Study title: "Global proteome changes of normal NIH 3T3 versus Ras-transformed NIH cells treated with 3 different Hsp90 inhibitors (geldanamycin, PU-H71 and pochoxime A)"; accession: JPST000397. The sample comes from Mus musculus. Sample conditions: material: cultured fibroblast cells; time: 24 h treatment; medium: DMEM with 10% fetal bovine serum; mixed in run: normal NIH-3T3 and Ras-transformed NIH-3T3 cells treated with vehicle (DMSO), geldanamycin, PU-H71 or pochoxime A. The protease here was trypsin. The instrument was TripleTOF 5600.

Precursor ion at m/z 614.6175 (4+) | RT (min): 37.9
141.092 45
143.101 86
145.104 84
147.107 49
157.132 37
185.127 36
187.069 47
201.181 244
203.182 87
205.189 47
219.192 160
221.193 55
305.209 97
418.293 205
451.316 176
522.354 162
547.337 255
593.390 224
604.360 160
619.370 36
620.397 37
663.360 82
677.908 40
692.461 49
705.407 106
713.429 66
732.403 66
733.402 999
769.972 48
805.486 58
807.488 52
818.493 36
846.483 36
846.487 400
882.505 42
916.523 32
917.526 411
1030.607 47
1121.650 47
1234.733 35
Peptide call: [+304.2054]-LEGELALADK[+304.2054]DVAAK[+304.2054] [99%]
Modified residues: an iTRAQ 8-plex tag on the N-terminus, an iTRAQ 8-plex tag on K10 and an iTRAQ 8-plex tag on K15 | Elemental formula: C88[13C]21H187N26[15N]3O33 | Monoisotopic mass: 2454.4462 Da | Bond coverage: 14 of 14 | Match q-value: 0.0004 | From protein: AHNAK nucleoprotein 2 (Ahnak2, A0A7N9VR94) | Taxon: Mus musculus | Residues the ladder does not order: none
Labelled peaks: 451.316 is y1; 522.354 is y2; 593.390 is y3; 692.461 is y4; 807.488 is y5; 620.397 is y6++; 677.908 is y7++; 713.429 is y8++; 769.972 is y9++; 805.486 is y10++; 418.293 is b1; 547.337 is b2; 604.360 is b3; 733.402 is b4; 846.487 is b5; 917.526 is b6; 1030.607 is b7; 882.505 is b11++; 705.407 is a4; 818.493 is a5; 157.132 is internal LA-CO; 185.127 is internal LA; 187.069 is internal EG; 619.370 is internal ADK[+304.2054]; 663.360 is internal DK[+304.2054]D; 305.209 is intact tag